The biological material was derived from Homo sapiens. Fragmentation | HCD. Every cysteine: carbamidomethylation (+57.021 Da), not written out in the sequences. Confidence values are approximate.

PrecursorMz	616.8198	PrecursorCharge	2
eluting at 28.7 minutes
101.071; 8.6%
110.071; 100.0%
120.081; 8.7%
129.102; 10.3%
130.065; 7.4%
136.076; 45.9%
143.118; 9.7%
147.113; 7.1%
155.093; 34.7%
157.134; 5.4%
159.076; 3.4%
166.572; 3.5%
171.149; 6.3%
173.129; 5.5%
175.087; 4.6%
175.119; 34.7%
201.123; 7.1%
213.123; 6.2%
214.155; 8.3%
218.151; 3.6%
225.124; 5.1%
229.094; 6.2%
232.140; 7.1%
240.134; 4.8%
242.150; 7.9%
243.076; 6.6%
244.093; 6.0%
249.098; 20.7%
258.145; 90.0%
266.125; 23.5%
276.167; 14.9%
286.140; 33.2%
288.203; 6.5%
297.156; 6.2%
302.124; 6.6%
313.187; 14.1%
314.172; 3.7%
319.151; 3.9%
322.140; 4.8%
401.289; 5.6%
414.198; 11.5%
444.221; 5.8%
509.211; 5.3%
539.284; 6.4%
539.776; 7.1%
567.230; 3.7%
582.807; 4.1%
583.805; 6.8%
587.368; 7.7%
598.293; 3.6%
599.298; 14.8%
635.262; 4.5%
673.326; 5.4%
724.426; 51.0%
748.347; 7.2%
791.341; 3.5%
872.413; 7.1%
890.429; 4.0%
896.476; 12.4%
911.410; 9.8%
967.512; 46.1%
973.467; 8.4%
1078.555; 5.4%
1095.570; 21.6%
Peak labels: y1 = 175.12, y2 = 288.20, y3 = 401.29, y4 = 587.37, y5 = 724.43, y7 = 896.48, y8 = 967.51, y9 = 1095.57, b2 = 266.13, b5 = 509.21, y9-H2O++ = 539.28, y9-NH3++ = 539.78, b2-NH3 = 249.10, b3-H2O = 319.15, int(AGD) = 244.09, immonium Q = 101.07, immonium H = 110.07
Peptide matches: {"HQAGDHWLIR": "99%"}
Formula: C55H81N19O14 | Monoisotopic mass: 1231.6210 Da | Explained intensity: 43% | Observed mass: 1231.625 Da